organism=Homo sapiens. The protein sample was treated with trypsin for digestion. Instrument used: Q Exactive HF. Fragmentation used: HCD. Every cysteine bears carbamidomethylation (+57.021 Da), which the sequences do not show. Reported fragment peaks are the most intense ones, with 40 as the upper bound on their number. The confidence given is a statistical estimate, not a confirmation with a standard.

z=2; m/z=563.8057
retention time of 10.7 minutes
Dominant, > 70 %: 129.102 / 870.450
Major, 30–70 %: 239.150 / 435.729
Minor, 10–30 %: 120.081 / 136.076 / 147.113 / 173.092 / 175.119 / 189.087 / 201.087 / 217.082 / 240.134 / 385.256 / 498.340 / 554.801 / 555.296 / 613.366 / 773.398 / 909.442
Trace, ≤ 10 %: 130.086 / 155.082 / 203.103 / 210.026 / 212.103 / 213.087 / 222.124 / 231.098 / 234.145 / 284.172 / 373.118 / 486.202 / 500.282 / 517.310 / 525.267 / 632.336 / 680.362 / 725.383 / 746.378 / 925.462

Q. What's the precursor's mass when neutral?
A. 1125.597 Da, calculated as (m/z − 1.00728) × 2.

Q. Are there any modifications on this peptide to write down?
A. No, none.

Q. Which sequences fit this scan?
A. QKPCDLPLR - 0.99

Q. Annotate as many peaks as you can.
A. y1 at 175.119, y3 at 385.256, y4 at 498.340, y5 at 613.366, y6 at 773.398, y7 at 870.450, y7++ at 435.729, b2-H2O at 239.150, b2-NH3 at 240.134, precursor-H2O++ at 554.801, precursor-NH3++ at 555.296, int(PCD) at 373.118, int(PCDL) at 486.202

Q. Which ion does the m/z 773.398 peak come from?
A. The peak at m/z 773.398 is the ion y6, which here means the last 6 residues (CDLPLR), charge 1+.

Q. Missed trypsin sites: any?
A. No.

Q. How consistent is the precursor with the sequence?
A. The calculated m/z comes out at 563.8055, for an error of +0.3 ppm.

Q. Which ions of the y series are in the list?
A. y1, y3, y4, y5, y6 and y7.